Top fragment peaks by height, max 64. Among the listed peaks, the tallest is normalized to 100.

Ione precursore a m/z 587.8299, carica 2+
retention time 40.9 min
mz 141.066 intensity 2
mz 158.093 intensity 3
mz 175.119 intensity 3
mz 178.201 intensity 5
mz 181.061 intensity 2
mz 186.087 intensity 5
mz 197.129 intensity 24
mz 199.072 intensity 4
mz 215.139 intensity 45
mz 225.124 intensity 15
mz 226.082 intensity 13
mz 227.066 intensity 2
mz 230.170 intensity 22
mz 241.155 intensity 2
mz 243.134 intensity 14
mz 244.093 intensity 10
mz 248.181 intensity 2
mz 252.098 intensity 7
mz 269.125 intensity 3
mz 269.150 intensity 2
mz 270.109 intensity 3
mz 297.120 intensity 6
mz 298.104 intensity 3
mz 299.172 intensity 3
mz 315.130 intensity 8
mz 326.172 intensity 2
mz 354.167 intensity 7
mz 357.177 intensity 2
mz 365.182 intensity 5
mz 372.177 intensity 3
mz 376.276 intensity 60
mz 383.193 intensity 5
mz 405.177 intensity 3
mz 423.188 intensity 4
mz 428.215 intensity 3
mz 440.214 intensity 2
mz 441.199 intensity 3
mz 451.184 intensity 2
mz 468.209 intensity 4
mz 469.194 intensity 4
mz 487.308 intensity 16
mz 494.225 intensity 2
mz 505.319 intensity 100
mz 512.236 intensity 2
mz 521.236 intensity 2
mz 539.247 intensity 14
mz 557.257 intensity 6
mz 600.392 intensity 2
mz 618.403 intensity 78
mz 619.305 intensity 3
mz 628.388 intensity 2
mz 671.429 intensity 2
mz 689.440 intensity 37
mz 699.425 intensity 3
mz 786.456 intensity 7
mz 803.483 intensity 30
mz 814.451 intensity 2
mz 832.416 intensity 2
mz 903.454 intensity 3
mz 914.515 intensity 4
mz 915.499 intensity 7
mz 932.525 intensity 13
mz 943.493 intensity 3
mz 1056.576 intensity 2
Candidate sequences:
* ELENALEK(tmt) - 0.99
Elemental formula: C48[13C]4H88N11[15N]O18 | Theoretical neutral mass: 1173.6444 Da | Precursor error: +0.7 ppm | Bond coverage: 6 of 7 | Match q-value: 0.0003 | Protein: Porphobilinogen deaminase (Hmbs, P22907) | Protein's organism: Mus musculus
Fragment matches: 376.276: y1 +K(tmt); 505.319: y2 +E; 618.403: y3 +L; 689.440: y4 +A; 803.483: y5 +N; 932.525: y6 +E; 243.134: b2 +EL; 372.177: b3 +E; 557.257: b5 +NA; 487.308: y2-H2O; 600.392: y3-H2O; 671.429: y4-H2O; 786.456: y5-NH3; 914.515: y6-H2O; 915.499: y6-NH3; 225.124: b2-H2O; 354.167: b3-H2O; 468.209: b4-H2O; 469.194: b4-NH3; 539.247: b5-H2O; 215.139: a2; 158.093: internal-NA-CO; 186.087: internal-NA; 226.082: internal-EN-H2O; 244.093: internal-EN; 297.120: internal-ENA-H2O; 299.172: internal-NAL; 315.130: internal-ENA; 357.177: internal-LEN; 428.215: internal-LENA; 230.170: tag ion

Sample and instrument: The biological source of the sample is Mus musculus. Sample details: run type: fraction series; material: liver; genotype: Hlcs floxed; time: 24 h fasted; tmt mix: eGFP-injected control and iCre-injected Hlcs liver knockout; fraction: 6. Proteins were proteolysed with trypsin. Spectra were acquired by HCD fragmentation; the instrument was Orbitrap Fusion Lumos.